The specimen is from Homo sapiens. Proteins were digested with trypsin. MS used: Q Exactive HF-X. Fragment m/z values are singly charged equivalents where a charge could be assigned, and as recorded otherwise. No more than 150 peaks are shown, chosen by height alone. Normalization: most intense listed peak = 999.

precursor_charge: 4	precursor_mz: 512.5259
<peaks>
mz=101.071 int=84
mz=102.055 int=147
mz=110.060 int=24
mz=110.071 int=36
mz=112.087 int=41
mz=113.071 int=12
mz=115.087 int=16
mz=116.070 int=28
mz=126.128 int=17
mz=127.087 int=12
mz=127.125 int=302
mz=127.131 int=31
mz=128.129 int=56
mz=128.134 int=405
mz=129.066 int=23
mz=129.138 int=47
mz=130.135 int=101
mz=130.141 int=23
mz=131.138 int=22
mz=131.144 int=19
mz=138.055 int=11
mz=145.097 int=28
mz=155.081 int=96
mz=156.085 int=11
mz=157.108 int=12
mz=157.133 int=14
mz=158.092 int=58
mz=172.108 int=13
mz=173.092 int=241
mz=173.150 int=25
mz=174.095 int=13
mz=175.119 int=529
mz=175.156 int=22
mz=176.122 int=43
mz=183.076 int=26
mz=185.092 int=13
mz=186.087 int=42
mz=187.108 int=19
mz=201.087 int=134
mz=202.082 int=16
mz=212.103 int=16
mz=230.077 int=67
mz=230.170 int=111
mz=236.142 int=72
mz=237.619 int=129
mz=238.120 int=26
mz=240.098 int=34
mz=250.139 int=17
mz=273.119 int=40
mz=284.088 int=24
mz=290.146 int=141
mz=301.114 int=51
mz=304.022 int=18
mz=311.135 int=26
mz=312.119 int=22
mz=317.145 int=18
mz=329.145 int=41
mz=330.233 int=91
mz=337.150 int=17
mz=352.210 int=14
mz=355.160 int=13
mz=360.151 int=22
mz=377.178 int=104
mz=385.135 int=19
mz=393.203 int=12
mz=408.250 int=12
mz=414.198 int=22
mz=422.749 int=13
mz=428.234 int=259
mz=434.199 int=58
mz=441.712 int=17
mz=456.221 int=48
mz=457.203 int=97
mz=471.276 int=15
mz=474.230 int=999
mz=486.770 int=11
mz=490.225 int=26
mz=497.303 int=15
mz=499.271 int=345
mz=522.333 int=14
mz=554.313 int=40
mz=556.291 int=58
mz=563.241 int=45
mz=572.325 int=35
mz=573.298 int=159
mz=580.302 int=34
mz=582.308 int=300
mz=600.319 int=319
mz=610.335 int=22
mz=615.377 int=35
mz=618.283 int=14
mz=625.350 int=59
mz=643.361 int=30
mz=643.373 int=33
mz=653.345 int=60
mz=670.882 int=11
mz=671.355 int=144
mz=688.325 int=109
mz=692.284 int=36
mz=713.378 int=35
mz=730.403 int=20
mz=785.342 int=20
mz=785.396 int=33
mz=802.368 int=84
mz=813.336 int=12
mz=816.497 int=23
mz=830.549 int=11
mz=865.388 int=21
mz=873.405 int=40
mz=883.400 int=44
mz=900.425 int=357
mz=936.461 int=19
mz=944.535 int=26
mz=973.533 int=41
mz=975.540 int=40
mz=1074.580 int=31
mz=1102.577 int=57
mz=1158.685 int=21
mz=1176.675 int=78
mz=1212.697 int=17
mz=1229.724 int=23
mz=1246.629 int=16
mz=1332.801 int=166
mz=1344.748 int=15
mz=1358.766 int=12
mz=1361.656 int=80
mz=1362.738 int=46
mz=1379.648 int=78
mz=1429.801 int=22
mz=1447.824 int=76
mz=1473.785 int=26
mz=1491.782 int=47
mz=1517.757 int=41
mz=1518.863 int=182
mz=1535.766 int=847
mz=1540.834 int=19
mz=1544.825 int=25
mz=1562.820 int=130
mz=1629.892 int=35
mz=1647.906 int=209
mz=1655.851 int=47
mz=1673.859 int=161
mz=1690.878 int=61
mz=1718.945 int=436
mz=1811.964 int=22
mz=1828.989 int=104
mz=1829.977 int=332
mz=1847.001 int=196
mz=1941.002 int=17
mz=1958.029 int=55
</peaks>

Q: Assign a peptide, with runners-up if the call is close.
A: {"AEQAEADK(tmt)K(tmt)QAEDR": 0.99}

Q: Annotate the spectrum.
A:
| m/z | ion |
|---|---|
| 175.119 | y1 |
| 1718.945 | y11 |
| 128.134 | reporter ion |
| 1829.977 | y12-NH3 |
| 127.125 | reporter ion |
| 173.092 | a2 |
| 1647.906 | y10 |
| 1847.001 | y12 |
| 1518.863 | y9 |
| 1332.801 | y7 |
| 102.055 | E immonium |
| 290.146 | y2 |
| 201.087 | b2 |
| 230.170 | whole tag |
| 1828.989 | y12-H2O |
| 130.135 | reporter ion |
| 101.071 | Q immonium |
| 1447.824 | y8 |
| 158.092 | y1-NH3 |
| 128.129 | reporter ion |
| 1958.029 | y13-H2O |
| 129.138 | reporter ion |
| 176.122 | y1 isotope |
| 112.087 | R-NH3 immonium |
| 329.145 | b3 |
| 975.540 | y6 |
| 273.119 | y2-NH3 |
| 1629.892 | y10-H2O |
| 127.131 | reporter ion |
| 311.135 | b3-H2O |
| 490.225 | y4 |
| 183.076 | b2-H2O |
| 130.141 | reporter ion |
| 312.119 | b3-NH3 |
| 1429.801 | b9 |
| 131.138 | reporter ion |
| 1540.834 | b10-NH3 |
| 131.144 | reporter ion |
| 126.128 | reporter ion |
| 618.283 | y5 |
| 174.095 | a2 isotope |
| 157.108 | y1-H2O |
| 830.549 | int DK(tmt)K(tmt) |